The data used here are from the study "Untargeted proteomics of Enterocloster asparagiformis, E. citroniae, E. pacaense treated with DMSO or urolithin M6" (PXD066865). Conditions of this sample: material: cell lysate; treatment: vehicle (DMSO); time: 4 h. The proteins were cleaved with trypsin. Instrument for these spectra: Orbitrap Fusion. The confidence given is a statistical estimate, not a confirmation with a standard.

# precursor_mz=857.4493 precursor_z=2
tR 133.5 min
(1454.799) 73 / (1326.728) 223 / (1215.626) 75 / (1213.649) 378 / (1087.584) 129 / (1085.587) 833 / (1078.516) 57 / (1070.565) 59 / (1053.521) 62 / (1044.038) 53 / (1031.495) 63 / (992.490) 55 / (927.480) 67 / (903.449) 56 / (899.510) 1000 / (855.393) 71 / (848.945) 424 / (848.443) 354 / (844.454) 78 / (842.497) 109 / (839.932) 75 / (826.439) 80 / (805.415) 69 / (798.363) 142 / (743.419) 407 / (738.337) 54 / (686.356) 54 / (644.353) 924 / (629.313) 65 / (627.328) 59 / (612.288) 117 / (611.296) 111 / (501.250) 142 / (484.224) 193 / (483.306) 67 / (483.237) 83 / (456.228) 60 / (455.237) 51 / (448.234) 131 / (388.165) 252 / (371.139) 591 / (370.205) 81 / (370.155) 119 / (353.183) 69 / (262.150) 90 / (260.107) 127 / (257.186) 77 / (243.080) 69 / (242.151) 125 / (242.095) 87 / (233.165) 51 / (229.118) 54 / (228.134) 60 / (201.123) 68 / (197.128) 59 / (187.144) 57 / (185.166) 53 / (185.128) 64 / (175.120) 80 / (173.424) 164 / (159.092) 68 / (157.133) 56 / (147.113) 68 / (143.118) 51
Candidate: QMQLQWGVVPVWSR
Confidence: weak
Other possibilities: QMQIQWGVVPVWSR, weak
Mass alone cannot separate the I and L versions.
Labelled peaks (top candidate):
* 175.120 = y1
* 262.150 = y2
* 448.234 = y3
* 644.353 = y5
* 743.419 = y6
* 842.497 = y7
* 899.510 = y8
* 1085.587 = y9
* 1213.649 = y10
* 1326.728 = y11
* 1454.799 = y12
* 260.107 = b2
* 388.165 = b3
* 501.250 = b4
* 629.313 = b5
* 1070.565 = b9
* 627.328 = y5-NH3
* 242.095 = b2-H2O
* 243.080 = b2-NH3
* 370.155 = b3-H2O
* 371.139 = b3-NH3
* 483.237 = b4-H2O
* 484.224 = b4-NH3
* 611.296 = b5-H2O
* 612.288 = b5-NH3
* 798.363 = b6-NH3
* 855.393 = b7-NH3
* 1053.521 = b9-NH3
* 848.443 = parent-H2O(2+)
* 848.945 = parent-NH3(2+)
* 197.128 = internal VP
* 242.151 = internal QL
* 159.092 = imm(W)